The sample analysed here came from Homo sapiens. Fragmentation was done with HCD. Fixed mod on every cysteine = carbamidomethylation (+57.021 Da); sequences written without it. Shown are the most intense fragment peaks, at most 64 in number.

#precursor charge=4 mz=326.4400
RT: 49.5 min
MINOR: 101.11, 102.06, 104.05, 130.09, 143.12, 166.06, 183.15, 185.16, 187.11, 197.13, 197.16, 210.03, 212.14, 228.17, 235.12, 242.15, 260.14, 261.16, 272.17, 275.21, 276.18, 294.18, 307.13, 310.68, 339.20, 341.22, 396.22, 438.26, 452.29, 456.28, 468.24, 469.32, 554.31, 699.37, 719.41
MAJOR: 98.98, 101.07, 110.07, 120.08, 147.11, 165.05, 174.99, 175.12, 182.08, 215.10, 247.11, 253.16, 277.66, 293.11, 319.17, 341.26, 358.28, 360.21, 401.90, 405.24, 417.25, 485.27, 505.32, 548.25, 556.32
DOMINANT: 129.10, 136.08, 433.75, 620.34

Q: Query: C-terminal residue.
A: Lysine (K)

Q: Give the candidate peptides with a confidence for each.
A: VKQEVVDVMKK [0.90]

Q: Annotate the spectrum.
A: y1 at 147.11; y2 at 275.21; y4 at 505.32; y4(2+) at 253.16; y5 at 620.34; y5(2+) at 310.68; y6 at 719.41; y6(2+) at 360.21; y10(3+) at 401.90; b2 at 228.17; b4 at 485.27; y1-H2O at 129.10; y1-NH3 at 130.09; b3-NH3 at 339.20; b4-NH3 at 468.24; imm(Q) at 101.07; imm(K) at 101.11; imm(E) at 102.06; imm(M) at 104.05